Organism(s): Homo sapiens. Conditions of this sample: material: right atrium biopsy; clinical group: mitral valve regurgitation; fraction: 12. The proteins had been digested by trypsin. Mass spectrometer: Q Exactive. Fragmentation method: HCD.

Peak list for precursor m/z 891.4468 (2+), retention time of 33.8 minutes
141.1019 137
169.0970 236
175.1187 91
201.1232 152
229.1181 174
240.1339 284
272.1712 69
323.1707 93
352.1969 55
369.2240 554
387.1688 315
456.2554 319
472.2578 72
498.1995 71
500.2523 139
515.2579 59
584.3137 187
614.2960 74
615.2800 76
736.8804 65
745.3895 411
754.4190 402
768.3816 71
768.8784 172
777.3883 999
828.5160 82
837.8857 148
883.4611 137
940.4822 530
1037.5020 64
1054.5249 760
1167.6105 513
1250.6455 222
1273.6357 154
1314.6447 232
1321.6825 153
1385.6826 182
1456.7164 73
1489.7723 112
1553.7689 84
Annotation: {"y1 +R": 175.1187, "y2 +P": 272.1712, "y3 +P": 369.2240, "y4 +S": 456.2554, "y5 +Q": 584.3137, "y7 +GL": 754.4190, "y8 +E": 883.4611, "y9 +G": 940.4822, "y10 +N": 1054.5249, "y11 +L": 1167.6105, "y12 +M[Oxidation]": 1314.6447, "y13 +A": 1385.6826, "y14 +A": 1456.7164, "y15 +P": 1553.7689, "y15 2+": 777.3883, "b2 +VE": 229.1181, "b6": 615.2800, "y3-NH3": 352.1969, "y10-NH3": 1037.5020, "y12-CH4SO": 1250.6455, "y13-CH4SO": 1321.6825, "y15-CH4SO": 1489.7723, "y15-CH4SO 2+": 745.3895, "y15-H2O 2+": 768.3816, "y15-NH3 2+": 768.8784, "a2": 201.1232, "int(PA-CO)": 141.1019, "int(PA)": 169.0970, "int(PAA)": 240.1339, "int(PAAM[Oxidation])": 387.1688, "int(PAAM[Oxidation]L)": 500.2523, "int(PAAM[Oxidation]LN)": 614.2960}
Call: VEPAAM[Oxidation]LNGEGLQSPPR (0.99)
Chemical formula: C75H124N22O26S | Calculated monoisotopic mass: 1780.8778 Da | Precursor mass error: +0.7 ppm | Intensity explained: 91% | Bond coverage: 14 of 16 | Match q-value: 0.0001 | Source protein: Synaptopodin 2-like protein (SYNPO2L, Q9H987) | Position in protein: 408-424 | Taxon: Homo sapiens | Precursor neutral mass: 1780.879 Da | Stretches of unproven order: V1-E2, G11-L12